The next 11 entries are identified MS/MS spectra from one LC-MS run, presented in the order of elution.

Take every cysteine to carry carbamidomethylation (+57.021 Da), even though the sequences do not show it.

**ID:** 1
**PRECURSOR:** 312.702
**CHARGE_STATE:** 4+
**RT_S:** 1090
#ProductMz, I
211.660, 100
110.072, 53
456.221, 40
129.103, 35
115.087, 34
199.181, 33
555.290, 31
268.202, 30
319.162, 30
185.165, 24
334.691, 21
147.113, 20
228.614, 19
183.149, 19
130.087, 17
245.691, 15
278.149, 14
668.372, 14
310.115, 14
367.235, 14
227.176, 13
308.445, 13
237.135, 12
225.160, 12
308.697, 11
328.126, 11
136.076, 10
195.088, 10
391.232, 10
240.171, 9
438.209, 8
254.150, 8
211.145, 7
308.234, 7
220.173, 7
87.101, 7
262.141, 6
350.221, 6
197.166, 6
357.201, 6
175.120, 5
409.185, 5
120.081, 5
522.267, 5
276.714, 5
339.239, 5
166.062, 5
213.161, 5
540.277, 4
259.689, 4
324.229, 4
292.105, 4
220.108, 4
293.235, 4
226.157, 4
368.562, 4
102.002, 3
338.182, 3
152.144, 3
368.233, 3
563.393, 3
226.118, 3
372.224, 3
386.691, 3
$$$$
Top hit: KKPILLVHGDK
Est. probability: 0.99
Interpreted peaks: 110.072 = Imm-H; 456.221 = y4; 129.103 = b2²⁺; 199.181 = internal IL-CO; 555.290 = y5; 319.162 = y3; 185.165 = internal LV-CO; 334.691 = y6²⁺; 147.113 = y1; 228.614 = y4²⁺; 183.149 = internal PI-CO; 130.087 = y1-NH3; 278.149 = y5²⁺; 668.372 = y6; 310.115 = internal HGD; 227.176 = internal IL; 308.445 = parent-NH3⁴⁺; 237.135 = internal VH; 308.697 = parent-NH3⁴⁺ isotope; 195.088 = internal HG; 391.232 = y7²⁺; 240.171 = b2-NH3; 438.209 = y4-H2O; 211.145 = internal PI; 262.141 = y2; 350.221 = internal LVH; 409.185 = internal VHGD; 339.239 = internal KPI; 213.161 = internal LV; 324.229 = internal PIL; 226.157 = internal KP; 563.393 = b5-NH3

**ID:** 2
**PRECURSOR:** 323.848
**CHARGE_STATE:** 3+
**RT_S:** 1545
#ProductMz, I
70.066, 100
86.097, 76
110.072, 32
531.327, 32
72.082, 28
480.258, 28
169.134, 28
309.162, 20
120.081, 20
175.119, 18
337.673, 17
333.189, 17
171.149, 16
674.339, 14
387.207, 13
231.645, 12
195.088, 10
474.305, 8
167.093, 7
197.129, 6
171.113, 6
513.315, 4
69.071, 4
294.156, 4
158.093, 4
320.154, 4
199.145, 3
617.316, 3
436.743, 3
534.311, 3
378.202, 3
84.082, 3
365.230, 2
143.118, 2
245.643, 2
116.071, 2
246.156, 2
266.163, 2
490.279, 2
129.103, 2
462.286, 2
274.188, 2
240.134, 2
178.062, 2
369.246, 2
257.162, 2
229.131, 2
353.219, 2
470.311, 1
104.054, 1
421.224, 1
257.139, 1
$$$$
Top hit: PVVGHFSAR
Est. probability: 0.99
Interpreted peaks: 70.066 = Imm-P; 110.072 = Imm-H; 72.082 = Imm-V; 480.258 = y4; 169.134 = a2; 309.162 = y5²⁺; 120.081 = Imm-F; 175.119 = y1; 337.673 = y6²⁺; 333.189 = y3; 171.149 = internal VV-CO; 674.339 = y6; 387.207 = y7²⁺; 195.088 = internal GH; 167.093 = internal GH-CO; 197.129 = b2; 294.156 = internal VGH; 158.093 = y1-NH3; 199.145 = internal VV; 617.316 = y5; 436.743 = y8²⁺; 378.202 = y7-H2O²⁺; 245.643 = b5²⁺; 246.156 = y2; 490.279 = b5; 462.286 = a5; 229.131 = y2-NH3; 353.219 = b4

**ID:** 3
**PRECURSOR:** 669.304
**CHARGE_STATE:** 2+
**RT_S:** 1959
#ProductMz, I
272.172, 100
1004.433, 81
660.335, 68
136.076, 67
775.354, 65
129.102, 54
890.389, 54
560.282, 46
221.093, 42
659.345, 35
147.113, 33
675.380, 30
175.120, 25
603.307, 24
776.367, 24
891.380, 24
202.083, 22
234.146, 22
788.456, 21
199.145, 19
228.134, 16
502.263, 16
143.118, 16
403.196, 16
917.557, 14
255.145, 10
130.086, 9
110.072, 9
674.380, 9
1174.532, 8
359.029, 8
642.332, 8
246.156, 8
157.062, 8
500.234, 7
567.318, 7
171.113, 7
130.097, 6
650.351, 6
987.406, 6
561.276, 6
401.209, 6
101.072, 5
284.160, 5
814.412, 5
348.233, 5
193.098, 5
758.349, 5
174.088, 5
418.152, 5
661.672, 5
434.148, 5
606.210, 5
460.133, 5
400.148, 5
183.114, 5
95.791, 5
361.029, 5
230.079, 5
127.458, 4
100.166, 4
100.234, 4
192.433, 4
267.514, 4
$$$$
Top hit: YGINDN[Deamidated]GTTEPR
Est. probability: 0.99
Interpreted peaks: 272.172 = y2; 1004.433 = y9; 660.335 = y6; 136.076 = Imm-Y; 775.354 = y7; 890.389 = y8; 221.093 = b2; 175.120 = y1; 603.307 = y5; 202.083 = internal ND-CO; 228.134 = internal IN; 502.263 = y4; 143.118 = internal GI-CO; 255.145 = y2-NH3; 1174.532 = y11; 642.332 = y6-H2O; 171.113 = internal GI; 987.406 = y9-NH3; 401.209 = y3; 193.098 = a2; 230.079 = internal ND

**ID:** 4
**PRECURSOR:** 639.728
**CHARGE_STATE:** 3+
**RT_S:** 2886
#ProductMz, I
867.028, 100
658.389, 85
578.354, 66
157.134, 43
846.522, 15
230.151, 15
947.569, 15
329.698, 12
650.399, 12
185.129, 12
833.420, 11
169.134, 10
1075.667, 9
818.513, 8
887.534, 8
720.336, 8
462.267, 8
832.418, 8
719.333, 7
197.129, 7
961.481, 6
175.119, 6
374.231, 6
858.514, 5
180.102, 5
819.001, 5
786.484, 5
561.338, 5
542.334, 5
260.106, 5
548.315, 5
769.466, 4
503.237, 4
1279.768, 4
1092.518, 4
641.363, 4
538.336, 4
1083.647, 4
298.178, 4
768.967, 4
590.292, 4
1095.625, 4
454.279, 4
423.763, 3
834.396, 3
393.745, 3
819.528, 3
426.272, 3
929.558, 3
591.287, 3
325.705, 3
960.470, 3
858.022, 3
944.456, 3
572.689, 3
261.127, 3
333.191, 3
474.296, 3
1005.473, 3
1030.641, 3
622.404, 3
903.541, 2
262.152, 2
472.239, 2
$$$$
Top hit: AIPVTRPVPVTKPVTVSR
Est. probability: 0.99
Interpreted peaks: 867.028 = y16²⁺; 658.389 = y6; 578.354 = y16³⁺; 157.134 = a2; 230.151 = internal TK; 329.698 = y6²⁺; 650.399 = internal PVTRPV; 185.129 = b2; 169.134 = internal PV-CO; 887.534 = y8; 462.267 = y4; 197.129 = internal PV; 175.119 = y1; 858.514 = y16-NH3²⁺; 786.484 = y7; 561.338 = y5; 542.334 = y10²⁺; 769.466 = y14²⁺ isotope; 1279.768 = y12; 641.363 = y6-NH3; 1083.647 = y10; 298.178 = internal PVT; 768.967 = y14²⁺; 454.279 = internal PVTR; 393.745 = y7²⁺; 426.272 = internal PVTK; 858.022 = y16-H2O²⁺; 1030.641 = b10; 262.152 = y2

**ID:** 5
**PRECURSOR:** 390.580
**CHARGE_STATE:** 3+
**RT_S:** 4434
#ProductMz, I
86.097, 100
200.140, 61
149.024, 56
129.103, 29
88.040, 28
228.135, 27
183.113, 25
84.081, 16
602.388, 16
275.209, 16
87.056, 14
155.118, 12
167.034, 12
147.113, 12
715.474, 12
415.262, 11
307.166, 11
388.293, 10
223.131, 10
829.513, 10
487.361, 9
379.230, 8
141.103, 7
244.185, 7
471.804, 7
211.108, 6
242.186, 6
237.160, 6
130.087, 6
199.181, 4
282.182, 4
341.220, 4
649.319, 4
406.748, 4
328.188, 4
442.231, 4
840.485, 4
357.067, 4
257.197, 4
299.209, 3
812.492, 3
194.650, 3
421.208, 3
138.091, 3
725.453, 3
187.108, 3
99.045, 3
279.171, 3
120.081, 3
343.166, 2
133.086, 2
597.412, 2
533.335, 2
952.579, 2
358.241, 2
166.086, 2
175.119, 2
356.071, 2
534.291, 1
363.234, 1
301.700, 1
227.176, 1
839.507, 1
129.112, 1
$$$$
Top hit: NLLNLDVIKK
Est. probability: 0.99
Interpreted peaks: 86.097 = Imm-L/I; 200.140 = a2; 129.103 = y1-H2O; 88.040 = Imm-D; 228.135 = b2; 84.081 = Imm-K-NH3; 602.388 = y5; 275.209 = y2; 87.056 = a1; 147.113 = y1; 715.474 = y6; 415.262 = y7²⁺; 388.293 = y3; 829.513 = y7; 487.361 = y4; 244.185 = y4²⁺; 471.804 = y8²⁺; 211.108 = b2-NH3; 242.186 = internal IK; 130.087 = y1-NH3; 199.181 = internal LL-CO; 341.220 = b3; 406.748 = y7-NH3²⁺; 328.188 = internal LDV; 442.231 = internal NLDV; 257.197 = y2-H2O; 812.492 = y7-NH3; 194.650 = y3²⁺; 358.241 = y6²⁺; 301.700 = y5²⁺; 227.176 = internal LL

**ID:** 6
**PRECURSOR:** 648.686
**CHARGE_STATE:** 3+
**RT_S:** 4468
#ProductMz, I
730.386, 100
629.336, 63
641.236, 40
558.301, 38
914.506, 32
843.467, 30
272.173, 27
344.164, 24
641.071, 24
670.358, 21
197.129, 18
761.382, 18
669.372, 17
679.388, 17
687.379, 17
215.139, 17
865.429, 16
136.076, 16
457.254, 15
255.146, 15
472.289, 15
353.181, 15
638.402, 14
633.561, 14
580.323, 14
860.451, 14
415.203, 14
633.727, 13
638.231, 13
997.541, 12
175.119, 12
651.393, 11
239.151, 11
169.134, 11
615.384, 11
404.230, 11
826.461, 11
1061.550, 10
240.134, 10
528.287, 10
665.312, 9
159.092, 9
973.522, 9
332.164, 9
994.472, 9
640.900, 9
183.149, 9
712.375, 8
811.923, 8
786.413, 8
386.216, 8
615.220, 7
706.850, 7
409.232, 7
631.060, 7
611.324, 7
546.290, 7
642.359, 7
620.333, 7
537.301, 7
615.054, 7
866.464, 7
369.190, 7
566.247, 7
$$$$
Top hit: QKFPSVPVM[Oxidation]ALTATANPR
Est. probability: 0.99
Interpreted peaks: 730.386 = y7; 629.336 = y6; 558.301 = y5; 914.506 = y9; 843.467 = y8; 272.173 = y2; 344.164 = internal PVM[Oxidation]; 670.358 = b6-NH3; 197.129 = internal VP; 669.372 = b6-H2O; 687.379 = b6; 215.139 = internal LT; 457.254 = y4; 255.146 = y2-NH3; 415.203 = internal PVM[Oxidation]A; 997.541 = y10-CH4SO; 175.119 = y1; 239.151 = b2-H2O; 169.134 = internal VP-CO; 404.230 = b3; 1061.550 = y10; 240.134 = b2-NH3; 528.287 = internal PVM[Oxidation]AL; 332.164 = internal FPS; 712.375 = y7-H2O; 386.216 = y3; 611.324 = y6-H2O; 620.333 = y12-H2O²⁺; 369.190 = y3-NH3

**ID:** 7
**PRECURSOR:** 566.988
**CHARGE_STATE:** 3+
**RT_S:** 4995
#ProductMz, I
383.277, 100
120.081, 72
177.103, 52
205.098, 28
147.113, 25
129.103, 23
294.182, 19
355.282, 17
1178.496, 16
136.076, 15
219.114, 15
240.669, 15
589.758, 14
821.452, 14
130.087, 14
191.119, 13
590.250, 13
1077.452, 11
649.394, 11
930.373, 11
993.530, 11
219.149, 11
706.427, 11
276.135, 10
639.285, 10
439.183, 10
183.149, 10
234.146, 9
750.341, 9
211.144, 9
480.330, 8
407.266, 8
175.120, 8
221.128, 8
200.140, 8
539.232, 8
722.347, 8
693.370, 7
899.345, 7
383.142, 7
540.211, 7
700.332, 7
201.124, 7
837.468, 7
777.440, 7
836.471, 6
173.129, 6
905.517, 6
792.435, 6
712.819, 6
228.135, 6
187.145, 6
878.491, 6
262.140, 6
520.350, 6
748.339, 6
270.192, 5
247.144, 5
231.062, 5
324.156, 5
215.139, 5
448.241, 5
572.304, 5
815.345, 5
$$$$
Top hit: RLLPPEDTQELIFK
Est. probability: 0.99
Interpreted peaks: 383.277 = b3; 120.081 = Imm-F; 147.113 = y1; 129.103 = y1-H2O; 294.182 = y2; 355.282 = a3; 240.669 = b4²⁺; 821.452 = b7; 130.087 = y1-NH3; 649.394 = y5; 993.530 = y8; 706.427 = b6; 439.183 = internal PPED; 183.149 = internal LP-CO; 211.144 = internal LP; 480.330 = b4; 407.266 = y3; 520.350 = y4; 270.192 = b2; 324.156 = internal PPE

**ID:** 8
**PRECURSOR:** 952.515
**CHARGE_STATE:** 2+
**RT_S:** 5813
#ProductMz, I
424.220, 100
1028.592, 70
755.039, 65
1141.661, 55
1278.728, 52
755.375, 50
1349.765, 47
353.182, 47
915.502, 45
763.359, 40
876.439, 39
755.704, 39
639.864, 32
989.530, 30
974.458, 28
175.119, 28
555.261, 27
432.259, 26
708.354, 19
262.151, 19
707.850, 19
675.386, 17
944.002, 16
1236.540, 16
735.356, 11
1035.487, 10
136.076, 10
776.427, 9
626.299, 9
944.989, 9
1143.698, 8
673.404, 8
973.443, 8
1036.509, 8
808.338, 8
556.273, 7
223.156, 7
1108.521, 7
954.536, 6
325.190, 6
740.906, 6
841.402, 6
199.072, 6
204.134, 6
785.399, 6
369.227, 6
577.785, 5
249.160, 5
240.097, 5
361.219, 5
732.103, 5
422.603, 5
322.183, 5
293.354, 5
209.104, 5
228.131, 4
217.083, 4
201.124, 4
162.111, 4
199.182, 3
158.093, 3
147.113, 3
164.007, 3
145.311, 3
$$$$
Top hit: [Gln->pyro-Glu]-QQIAMAHLINQQIAVSR
Est. probability: 0.99
Interpreted peaks: 424.220 = b4; 1028.592 = y9; 1141.661 = y10; 1278.728 = y11; 1349.765 = y12; 353.182 = b3; 915.502 = y8; 763.359 = b7; 876.439 = b8; 639.864 = y11²⁺; 989.530 = b9; 175.119 = y1; 555.261 = b5; 432.259 = y4; 262.151 = y2; 675.386 = y12²⁺; 944.002 = parent-NH3²⁺; 776.427 = y14²⁺; 626.299 = b6; 673.404 = y6; 325.190 = a3; 740.906 = y13²⁺; 240.097 = b2; 361.219 = y3; 209.104 = internal AH; 158.093 = y1-NH3

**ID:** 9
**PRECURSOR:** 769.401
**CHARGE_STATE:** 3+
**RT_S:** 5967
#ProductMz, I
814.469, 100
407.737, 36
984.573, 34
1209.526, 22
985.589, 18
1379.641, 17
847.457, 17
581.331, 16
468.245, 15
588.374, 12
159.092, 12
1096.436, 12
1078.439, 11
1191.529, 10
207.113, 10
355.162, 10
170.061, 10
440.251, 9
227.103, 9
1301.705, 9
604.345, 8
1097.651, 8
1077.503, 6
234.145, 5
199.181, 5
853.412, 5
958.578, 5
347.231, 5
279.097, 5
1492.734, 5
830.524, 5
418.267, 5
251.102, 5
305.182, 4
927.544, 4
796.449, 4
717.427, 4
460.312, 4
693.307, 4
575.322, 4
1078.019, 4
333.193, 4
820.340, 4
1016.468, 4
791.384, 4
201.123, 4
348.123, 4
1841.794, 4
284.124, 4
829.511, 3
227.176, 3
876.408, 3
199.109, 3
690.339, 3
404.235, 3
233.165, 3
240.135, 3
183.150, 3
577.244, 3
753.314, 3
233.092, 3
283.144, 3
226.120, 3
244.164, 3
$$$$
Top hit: KEFETSN[Deamidated]GDSLLGLPEGALISK
Est. probability: 0.90
Interpreted peaks: 814.469 = y8; 407.737 = y8²⁺; 984.573 = y10; 1209.526 = b11; 1379.641 = b13; 581.331 = internal PEGALI; 468.245 = internal PEGAL; 588.374 = y6; 1096.436 = b10; 1078.439 = b10-H2O; 1191.529 = b11-H2O; 355.162 = internal PEGA; 227.103 = internal PE; 1097.651 = y11; 234.145 = y2; 199.181 = internal LL-CO; 347.231 = y3; 1492.734 = b14; 927.544 = y9; 796.449 = y8-H2O; 717.427 = y7; 460.312 = y4; 820.340 = b7-NH3; 201.123 = internal SL; 284.124 = internal PEG; 227.176 = internal LL; 199.109 = internal PE-CO; 240.135 = b2-H2O

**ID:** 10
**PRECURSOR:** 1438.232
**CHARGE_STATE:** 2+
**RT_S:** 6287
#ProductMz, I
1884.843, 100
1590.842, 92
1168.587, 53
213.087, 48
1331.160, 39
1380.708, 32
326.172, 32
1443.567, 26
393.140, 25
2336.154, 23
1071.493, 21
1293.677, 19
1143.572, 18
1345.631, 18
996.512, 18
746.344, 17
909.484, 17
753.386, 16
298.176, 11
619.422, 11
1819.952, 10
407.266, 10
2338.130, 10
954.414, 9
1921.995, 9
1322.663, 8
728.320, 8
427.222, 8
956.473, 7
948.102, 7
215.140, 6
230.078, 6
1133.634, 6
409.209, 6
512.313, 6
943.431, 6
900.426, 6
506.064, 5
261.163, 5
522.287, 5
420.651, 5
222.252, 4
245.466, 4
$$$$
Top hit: TLPDIPSSGSTTQPLSTQDNSEVLFLK
Est. probability: 0.90
Interpreted peaks: 1590.842 = y14; 1168.587 = y22²⁺; 213.087 = internal PD; 1331.160 = y25²⁺; 1380.708 = y12; 326.172 = internal LPD; 2336.154 = y22; 1293.677 = y11; 298.176 = internal IPS; 619.422 = y5; 1819.952 = y16; 407.266 = y3; 2338.130 = b23-H2O; 1322.663 = y25-NH3²⁺; 427.222 = b4; 215.140 = b2; 230.078 = internal DN; 409.209 = b4-H2O; 522.287 = b5-H2O

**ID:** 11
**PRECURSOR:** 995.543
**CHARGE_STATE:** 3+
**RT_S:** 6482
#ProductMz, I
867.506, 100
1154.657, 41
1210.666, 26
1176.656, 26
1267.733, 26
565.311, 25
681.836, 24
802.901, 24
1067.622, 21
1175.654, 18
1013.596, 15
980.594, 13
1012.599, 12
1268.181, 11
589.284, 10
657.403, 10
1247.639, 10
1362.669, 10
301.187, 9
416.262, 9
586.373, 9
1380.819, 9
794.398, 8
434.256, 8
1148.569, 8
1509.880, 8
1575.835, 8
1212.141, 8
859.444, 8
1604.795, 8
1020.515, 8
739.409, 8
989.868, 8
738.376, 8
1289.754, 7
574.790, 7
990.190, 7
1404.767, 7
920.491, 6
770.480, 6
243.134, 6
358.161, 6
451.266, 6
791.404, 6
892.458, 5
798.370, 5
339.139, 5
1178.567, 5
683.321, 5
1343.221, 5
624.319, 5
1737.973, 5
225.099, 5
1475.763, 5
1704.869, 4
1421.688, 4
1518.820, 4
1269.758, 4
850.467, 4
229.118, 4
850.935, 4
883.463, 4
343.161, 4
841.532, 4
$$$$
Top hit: ILSHNPETQQVDIEILSSLPALREPGK
Est. probability: 0.99
Interpreted peaks: 867.506 = y8; 1154.657 = y11; 1210.666 = y22²⁺; 1267.733 = y12; 565.311 = b5; 681.836 = b12²⁺; 802.901 = b14²⁺; 1067.622 = y10; 980.594 = y9; 1247.639 = b11; 1362.669 = b12; 301.187 = y3; 1380.819 = y13; 794.398 = b14-NH3²⁺; 434.256 = y8²⁺; 1148.569 = b10; 1509.880 = y14; 859.444 = b15²⁺; 1604.795 = b14; 1020.515 = b9; 989.868 = parent-NH3³⁺; 738.376 = b13²⁺; 574.790 = b10²⁺; 243.134 = internal IE; 358.161 = internal DIE; 451.266 = b4; 791.404 = b7; 892.458 = b8; 339.139 = internal SHN; 624.319 = b11²⁺; 1737.973 = y16; 225.099 = internal SH; 1475.763 = b13; 850.467 = y8-NH3; 229.118 = internal DI; 850.935 = b15-NH3²⁺; 343.161 = internal QVD

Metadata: The sample analysed here came from Homo sapiens. Digestion of the proteins employed trypsin. The technique used to fragment the peptides was HCD.